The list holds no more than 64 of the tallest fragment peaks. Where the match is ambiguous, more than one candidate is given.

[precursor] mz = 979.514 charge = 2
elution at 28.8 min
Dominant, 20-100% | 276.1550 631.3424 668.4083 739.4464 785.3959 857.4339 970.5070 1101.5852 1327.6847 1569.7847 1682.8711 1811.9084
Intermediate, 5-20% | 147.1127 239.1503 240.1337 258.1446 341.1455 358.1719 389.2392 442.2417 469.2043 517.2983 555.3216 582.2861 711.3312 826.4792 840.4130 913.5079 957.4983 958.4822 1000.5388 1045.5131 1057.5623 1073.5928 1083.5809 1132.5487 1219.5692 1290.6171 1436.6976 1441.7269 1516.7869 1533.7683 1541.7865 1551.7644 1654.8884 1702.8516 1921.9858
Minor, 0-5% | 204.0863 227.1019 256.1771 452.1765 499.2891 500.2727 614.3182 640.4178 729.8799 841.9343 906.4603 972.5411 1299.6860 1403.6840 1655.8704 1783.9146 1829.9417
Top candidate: VRGELIASSSTPENQIEK
Assignment confidence: 99%
Formula: C82H140N24O31 | Calculated monoisotopic mass: 1957.0116 Da | Explained intensity: 88% | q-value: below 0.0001 | Organism: Sordaria macrospora | Measured neutral mass: 1957.013 Da | Stretches of unproven order: V1-R2, G3-E4, P12-E13
Ion assignments:
- 147.1127: y(1)+
- 227.1019: PE internal
- 239.1503: b(2)-NH3+
- 256.1771: b(2)+
- 258.1446: y(2)-H2O+
- 276.1550: y(2)+
- 341.1455: PEN internal
- 389.2392: y(3)+
- 442.2417: b(4)+
- 469.2043: PENQ internal
- 499.2891: y(4)-H2O+
- 500.2727: y(4)-NH3+
- 517.2983: y(4)+
- 555.3216: b(5)+
- 582.2861: PENQI internal
- 614.3182: y(5)-NH3+
- 631.3424: y(5)+
- 640.4178: a(6)+
- 668.4083: b(6)+
- 711.3312: PENQIE internal
- 739.4464: b(7)+
- 785.3959: b(15)++
- 826.4792: b(8)+
- 840.4130: y(7)-NH3+
- 841.9343: b(16)++
- 857.4339: y(7)+
- 906.4603: b(17)++
- 913.5079: b(9)+
- 958.4822: y(8)+
- 970.5070: prec-H2O++
- 972.5411: a(10)+
- 1000.5388: b(10)+
- 1045.5131: y(9)+
- 1073.5928: a(11)+
- 1083.5809: b(11)-H2O+
- 1101.5852: b(11)+
- 1132.5487: y(10)+
- 1219.5692: y(11)+
- 1290.6171: y(12)+
- 1299.6860: a(13)+
- 1327.6847: b(13)+
- 1441.7269: b(14)+
- 1516.7869: y(14)+
- 1541.7865: a(15)+
- 1551.7644: b(15)-H2O+
- 1569.7847: b(15)+
- 1682.8711: b(16)+
- 1702.8516: y(16)+
- 1783.9146: a(17)+
- 1811.9084: b(17)+

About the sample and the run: This one is from Sordaria macrospora. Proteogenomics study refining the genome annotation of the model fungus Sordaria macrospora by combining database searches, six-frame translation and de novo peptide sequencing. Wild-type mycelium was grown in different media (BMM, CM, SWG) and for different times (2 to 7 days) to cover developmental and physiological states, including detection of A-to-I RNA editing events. Sample conditions: strain: R19027 (wild type); genotype: wild type; genome: PRJNA391581; material: mycelium; time: 7 days; medium: BMM liquid medium; method: trypsin digestion, pH 8. Cleaved with trypsin.